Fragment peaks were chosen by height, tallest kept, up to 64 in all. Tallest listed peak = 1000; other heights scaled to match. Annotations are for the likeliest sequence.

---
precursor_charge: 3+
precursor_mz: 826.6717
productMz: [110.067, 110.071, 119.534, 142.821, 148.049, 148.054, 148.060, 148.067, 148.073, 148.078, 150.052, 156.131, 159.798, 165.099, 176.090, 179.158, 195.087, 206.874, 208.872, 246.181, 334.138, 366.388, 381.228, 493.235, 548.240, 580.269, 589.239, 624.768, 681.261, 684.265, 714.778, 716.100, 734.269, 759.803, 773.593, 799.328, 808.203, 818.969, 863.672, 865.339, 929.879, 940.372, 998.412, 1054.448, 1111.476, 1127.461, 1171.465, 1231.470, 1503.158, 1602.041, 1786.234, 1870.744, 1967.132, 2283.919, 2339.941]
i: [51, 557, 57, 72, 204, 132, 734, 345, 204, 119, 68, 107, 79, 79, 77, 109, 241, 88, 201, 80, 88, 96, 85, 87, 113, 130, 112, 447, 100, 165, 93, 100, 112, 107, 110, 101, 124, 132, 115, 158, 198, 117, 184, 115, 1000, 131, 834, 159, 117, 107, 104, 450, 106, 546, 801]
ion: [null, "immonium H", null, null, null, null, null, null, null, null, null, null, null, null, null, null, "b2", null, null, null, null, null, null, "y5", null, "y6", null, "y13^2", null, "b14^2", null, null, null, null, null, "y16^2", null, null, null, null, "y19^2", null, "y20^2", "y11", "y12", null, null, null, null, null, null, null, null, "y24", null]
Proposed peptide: HGSGSGHSSSYGQ(+0.98)HGSGSGWSSSSGR (prob. 85%) or something else (prob. 15%)
Mods: deamidation on Q13; Explained intensity: 34%; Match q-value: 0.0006; Protein match: Hornerin (HRNR, Q86YZ3); Protein's organism: Homo sapiens; Observed mass: 2476.993 Da; Residues whose order the peaks leave open: H1-G2, S3-G6, Y11-Q13, S16-W20, S22-R26

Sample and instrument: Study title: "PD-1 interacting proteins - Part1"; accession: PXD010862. Organism(s): Mus musculus. Recorded for this sample: material: CD4+ effector T cells; extract: Strep-Tactin affinity purification of PD-1 complexes. The sample was digested using trypsin. These spectra were measured on Orbitrap Fusion Lumos. Where isotope peaks gave a fragment's charge, it was converted to its singly charged m/z.